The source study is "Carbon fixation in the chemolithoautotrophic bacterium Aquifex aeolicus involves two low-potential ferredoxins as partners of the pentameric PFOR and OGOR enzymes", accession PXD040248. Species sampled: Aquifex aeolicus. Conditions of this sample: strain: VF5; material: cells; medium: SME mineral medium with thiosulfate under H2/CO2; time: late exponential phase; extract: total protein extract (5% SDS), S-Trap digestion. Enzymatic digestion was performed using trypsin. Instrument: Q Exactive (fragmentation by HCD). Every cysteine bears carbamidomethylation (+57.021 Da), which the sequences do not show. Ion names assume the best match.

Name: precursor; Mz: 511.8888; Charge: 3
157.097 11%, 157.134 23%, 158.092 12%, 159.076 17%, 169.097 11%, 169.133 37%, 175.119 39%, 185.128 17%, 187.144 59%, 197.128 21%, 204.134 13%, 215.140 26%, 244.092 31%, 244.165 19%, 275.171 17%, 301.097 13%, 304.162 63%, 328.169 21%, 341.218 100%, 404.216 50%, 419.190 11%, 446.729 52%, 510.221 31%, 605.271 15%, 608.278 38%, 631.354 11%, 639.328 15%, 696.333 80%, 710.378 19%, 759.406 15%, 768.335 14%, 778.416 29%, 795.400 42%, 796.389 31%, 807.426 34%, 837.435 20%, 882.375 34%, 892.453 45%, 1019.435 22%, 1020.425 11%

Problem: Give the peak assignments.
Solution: 175.119: y1, 304.162: y2, 419.190: y3, 605.271: y4, 768.335: y5, 882.375: y6, 1019.435: y7, 510.221: y7++, 608.278: y9++, 159.076: b2, 158.092: y1-NH3, 301.097: b3-H2O

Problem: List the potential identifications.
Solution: ASCPVHNYWDER (confidence 99%)

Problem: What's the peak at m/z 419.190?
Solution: Assignment for m/z 419.190: y3, i.e. the last 3 residues (DER), charge 1+.